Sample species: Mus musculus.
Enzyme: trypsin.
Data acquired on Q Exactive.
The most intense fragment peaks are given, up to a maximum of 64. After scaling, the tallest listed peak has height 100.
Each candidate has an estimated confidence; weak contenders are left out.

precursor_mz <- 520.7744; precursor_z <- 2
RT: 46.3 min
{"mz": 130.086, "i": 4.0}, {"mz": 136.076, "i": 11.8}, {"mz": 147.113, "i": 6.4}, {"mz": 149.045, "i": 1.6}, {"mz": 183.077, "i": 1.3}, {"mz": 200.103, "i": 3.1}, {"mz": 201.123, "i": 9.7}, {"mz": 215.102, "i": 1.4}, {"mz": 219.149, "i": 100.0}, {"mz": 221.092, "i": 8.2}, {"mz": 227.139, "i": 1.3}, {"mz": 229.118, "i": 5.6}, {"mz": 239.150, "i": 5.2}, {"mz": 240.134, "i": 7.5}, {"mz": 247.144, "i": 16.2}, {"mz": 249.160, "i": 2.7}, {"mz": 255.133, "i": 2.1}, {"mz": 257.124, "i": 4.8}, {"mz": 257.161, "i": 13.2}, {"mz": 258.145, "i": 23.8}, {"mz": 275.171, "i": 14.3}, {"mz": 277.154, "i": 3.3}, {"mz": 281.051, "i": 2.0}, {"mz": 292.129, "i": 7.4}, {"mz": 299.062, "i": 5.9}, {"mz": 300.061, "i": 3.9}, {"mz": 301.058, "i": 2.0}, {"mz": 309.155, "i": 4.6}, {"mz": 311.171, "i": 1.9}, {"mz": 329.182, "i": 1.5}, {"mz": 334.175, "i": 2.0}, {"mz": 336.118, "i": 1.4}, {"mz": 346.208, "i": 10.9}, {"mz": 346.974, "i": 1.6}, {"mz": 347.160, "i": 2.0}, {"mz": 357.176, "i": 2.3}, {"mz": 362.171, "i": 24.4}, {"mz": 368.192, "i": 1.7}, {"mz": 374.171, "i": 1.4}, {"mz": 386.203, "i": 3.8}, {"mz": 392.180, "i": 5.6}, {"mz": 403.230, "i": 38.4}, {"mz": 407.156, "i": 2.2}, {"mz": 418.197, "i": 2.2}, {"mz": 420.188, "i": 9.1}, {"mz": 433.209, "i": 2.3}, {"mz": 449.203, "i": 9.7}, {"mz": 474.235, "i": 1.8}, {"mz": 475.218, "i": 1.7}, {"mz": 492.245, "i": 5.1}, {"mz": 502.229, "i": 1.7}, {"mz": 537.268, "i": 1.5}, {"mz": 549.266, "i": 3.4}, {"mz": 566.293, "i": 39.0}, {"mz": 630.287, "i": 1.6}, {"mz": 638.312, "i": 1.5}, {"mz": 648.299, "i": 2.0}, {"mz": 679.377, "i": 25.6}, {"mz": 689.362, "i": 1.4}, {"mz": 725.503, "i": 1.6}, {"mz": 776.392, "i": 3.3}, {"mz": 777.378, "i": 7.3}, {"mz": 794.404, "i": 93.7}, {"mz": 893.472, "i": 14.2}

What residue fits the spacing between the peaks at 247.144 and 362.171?
The residue matching the gap of 115.027 is aspartate (D), residue mass 115.027.

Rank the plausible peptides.
FVDLYGAQK
Certainty: firm, 99%

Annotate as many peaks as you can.
mz,ion
147.113,y1
275.171,y2
346.208,y3
403.230,y4
566.293,y5
679.377,y6
794.404,y7
893.472,y8
247.144,b2
362.171,b3
638.312,b5
130.086,y1-NH3
257.161,y2-H2O
258.145,y2-NH3
329.182,y3-NH3
386.203,y4-NH3
549.266,y5-NH3
776.392,y7-H2O
777.378,y7-NH3
219.149,a2
334.175,a3
200.103,internal AQ
201.123,internal DL-CO
215.102,internal VD
221.092,internal YG
229.118,internal DL
249.160,internal LY-CO
257.124,internal GAQ
277.154,internal LY
292.129,internal YGA
392.180,internal DLY
420.188,internal YGAQ
449.203,internal DLYG
136.076,immonium Y

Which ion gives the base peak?
m/z 219.149 is assigned as a2, that is, the first 2 residues (FV), charge 1+, minus CO.